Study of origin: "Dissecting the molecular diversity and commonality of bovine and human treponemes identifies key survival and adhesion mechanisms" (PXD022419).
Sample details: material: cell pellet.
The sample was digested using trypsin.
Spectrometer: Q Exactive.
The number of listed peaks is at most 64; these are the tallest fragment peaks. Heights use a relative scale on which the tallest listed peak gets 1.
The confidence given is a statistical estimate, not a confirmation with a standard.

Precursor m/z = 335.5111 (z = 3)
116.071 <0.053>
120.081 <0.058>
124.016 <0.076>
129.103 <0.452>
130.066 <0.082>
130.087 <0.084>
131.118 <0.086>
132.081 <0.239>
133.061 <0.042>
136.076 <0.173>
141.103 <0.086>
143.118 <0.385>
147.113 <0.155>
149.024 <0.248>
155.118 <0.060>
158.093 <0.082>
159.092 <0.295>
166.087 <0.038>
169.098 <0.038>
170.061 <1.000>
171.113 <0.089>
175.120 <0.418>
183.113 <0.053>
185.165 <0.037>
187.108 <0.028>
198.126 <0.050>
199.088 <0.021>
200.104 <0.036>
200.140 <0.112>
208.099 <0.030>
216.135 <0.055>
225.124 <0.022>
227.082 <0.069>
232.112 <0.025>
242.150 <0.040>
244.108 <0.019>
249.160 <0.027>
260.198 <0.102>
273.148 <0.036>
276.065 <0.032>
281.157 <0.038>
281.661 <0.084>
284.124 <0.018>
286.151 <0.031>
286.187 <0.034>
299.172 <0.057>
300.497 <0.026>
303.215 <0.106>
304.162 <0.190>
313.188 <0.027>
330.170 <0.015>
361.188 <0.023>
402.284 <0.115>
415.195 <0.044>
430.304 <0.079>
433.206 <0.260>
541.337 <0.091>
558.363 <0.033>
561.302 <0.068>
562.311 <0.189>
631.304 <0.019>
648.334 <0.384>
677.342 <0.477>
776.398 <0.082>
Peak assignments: 175.12 (y1) | 304.16 (y2) | 433.21 (y3) | 561.30 (y4) | 281.16 (y4(2+)) | 648.33 (y5) | 244.11 (b2) | 158.09 (y1-NH3) | 286.15 (y2-H2O) | 415.20 (y3-H2O) | 208.10 (y3-H2O(2+)) | 631.30 (y5-NH3) | 159.09 (W immonium)
ID: WGISKEER
Certainty: 99%
Modified residues: none
Share of listed intensity explained: 25%
From protein: Glutaconate CoA-transferase subunit A (HMPREF9195_01431, A0AA87NU66)